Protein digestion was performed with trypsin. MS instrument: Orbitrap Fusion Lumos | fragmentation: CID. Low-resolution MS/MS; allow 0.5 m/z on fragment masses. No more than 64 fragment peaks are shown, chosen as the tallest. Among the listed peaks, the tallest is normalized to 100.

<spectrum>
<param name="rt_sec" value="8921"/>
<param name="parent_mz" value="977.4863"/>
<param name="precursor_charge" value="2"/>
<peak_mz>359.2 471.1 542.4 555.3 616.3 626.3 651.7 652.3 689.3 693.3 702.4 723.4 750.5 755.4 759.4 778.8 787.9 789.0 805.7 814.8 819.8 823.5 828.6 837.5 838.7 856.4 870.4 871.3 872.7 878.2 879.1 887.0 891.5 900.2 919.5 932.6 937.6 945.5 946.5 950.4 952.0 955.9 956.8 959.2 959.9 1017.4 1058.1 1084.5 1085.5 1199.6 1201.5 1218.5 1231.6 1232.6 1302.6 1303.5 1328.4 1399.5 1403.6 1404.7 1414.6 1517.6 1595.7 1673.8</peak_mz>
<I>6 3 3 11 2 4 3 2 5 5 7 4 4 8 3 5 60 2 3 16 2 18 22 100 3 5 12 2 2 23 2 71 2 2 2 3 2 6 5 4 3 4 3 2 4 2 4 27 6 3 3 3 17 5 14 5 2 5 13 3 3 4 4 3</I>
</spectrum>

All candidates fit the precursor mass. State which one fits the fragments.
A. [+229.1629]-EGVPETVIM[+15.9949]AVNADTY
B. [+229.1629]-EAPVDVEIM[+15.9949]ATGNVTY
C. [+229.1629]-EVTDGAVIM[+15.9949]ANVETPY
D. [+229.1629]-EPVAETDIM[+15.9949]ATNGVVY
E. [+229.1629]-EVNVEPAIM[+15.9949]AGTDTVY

Option D. Matched b and y fragment ions: 4 for A, 5 for B, 3 for C, 18 for D and 3 for E.

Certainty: 0.99
Matched peaks:
| m/z | ion |
|---|---|
| 1084.5 | b8 |
| 1231.6 | b9 |
| 1302.6 | b10 |
| 1403.6 | b11 |
| 870.4 | y8 |
| 555.3 | b3 |
| 755.4 | b5 |
| 1085.5 | b8 iso1 |
| 359.2 | b1 |
| 1232.6 | b9 iso1 |
| 1303.5 | b10 iso1 |
| 856.4 | b6 |
| 1399.5 | y13 |
| 626.3 | b4 |
| 1595.7 | y15 |
| 723.4 | y7 |
| 1517.6 | b12 |
| 1404.7 | b11 iso1 |
| 1199.6 | y11 |
| 1673.8 | b14 |
| 871.3 | y8 iso1 |
| 652.3 | y6 |